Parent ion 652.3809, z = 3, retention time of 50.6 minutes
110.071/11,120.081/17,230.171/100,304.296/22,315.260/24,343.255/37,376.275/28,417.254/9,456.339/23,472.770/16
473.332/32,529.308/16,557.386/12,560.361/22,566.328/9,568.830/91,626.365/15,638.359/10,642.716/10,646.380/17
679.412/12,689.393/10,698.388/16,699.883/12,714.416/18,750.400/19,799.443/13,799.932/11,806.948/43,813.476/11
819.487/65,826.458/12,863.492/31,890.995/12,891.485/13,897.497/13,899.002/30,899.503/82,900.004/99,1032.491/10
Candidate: (+229.16)-ILTFDQLALESPK(+229.16), carrying a sodium ion in place of a proton (+21.982 Da) at an undetermined site
Conf.: 90%
Could also be: none found
Source protein: Large ribosomal subunit protein eL18 (Rpl18, P12001); Residues: 120-132; Precursor neutral mass: 1954.121 Da
Peak labels:
376.275 y1+
473.332 y2+
560.361 y3+
568.830 y8++
699.883 y10++
750.400 y11++
806.948 y12++
343.255 b1+
456.339 b2+
557.386 b3+
819.487 b5+
315.260 a1+
646.380 parent-H2O+++
120.081 immonium F
230.171 intact tag

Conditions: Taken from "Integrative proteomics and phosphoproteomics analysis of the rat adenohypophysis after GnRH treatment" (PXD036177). The sample was obtained from Rattus norvegicus. Sample details: material: adenohypophysis; multiplexed conditions: negative control and GnRH (gonadorelin) treated. Digestion of the proteins employed trypsin. Instrument: Q Exactive HF; fragmentation: HCD.